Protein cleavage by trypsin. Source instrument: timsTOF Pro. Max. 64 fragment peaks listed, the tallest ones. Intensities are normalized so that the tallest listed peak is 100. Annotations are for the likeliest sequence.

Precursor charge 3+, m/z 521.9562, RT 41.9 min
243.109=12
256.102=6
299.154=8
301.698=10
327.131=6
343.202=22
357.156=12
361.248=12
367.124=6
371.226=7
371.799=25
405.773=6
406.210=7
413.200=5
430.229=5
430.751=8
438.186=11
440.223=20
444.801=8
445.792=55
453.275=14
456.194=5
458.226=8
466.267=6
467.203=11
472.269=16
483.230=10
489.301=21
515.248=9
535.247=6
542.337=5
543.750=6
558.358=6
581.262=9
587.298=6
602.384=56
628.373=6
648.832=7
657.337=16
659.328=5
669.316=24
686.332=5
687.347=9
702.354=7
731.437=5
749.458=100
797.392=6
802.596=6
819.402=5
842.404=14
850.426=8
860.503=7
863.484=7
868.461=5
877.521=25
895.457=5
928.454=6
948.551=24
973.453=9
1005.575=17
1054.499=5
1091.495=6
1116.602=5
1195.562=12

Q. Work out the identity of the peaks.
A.
301.698,y5++
361.248,y3+
430.229,a5+
430.751,y7-NH3++
458.226,b5+
466.267,y8-NH3++
472.269,y4-NH3+
489.301,y4+
602.384,y5+
669.316,b8-H2O+
731.437,y6-H2O+
749.458,y6+
797.392,b9-H2O+
860.503,y7-NH3+
877.521,y7+
948.551,y8+
1005.575,y9+

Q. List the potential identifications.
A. TIDGATGAQFLQTLK
Reliability: probable
Other contenders: none found

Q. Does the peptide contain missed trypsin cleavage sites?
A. Zero missed sites.